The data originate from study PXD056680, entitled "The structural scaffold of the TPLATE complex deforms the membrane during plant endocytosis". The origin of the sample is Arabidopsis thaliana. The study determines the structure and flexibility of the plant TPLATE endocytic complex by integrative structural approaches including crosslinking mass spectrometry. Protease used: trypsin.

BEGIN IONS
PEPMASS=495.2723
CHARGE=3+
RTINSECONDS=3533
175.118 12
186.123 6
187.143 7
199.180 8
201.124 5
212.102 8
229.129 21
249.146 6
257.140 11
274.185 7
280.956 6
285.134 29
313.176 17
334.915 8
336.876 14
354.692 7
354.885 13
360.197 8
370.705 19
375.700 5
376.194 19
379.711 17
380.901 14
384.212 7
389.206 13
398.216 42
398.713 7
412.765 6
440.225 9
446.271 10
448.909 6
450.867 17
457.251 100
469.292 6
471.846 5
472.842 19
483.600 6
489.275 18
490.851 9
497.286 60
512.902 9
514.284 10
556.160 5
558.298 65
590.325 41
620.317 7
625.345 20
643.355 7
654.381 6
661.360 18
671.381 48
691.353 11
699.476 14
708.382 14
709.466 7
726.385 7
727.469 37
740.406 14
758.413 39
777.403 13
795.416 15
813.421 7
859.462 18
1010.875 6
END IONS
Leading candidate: HFIVQTSLTPNAR
Reliability: firm
Explained intensity: 61%
Bonds covered: 10 of 12
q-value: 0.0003
Fragment ions: 175.118 y1; 201.124 internal SL; 212.102 internal PN; 229.129 y4++; 249.146 b4++; 257.140 a2; 285.134 b2; 313.176 b5++; 354.692 b6-H2O++; 360.197 y3; 370.705 y7-H2O++; 379.711 y7++; 398.216 b3; 440.225 y4-NH3; 457.251 y4; 469.292 a4; 497.286 b4; 514.284 b9++; 558.298 y5; 625.345 b5; 671.381 y6; 708.382 b6-H2O; 726.385 b6; 740.406 y7-H2O; 758.413 y7; 795.416 b7-H2O; 813.421 b7; 859.462 y8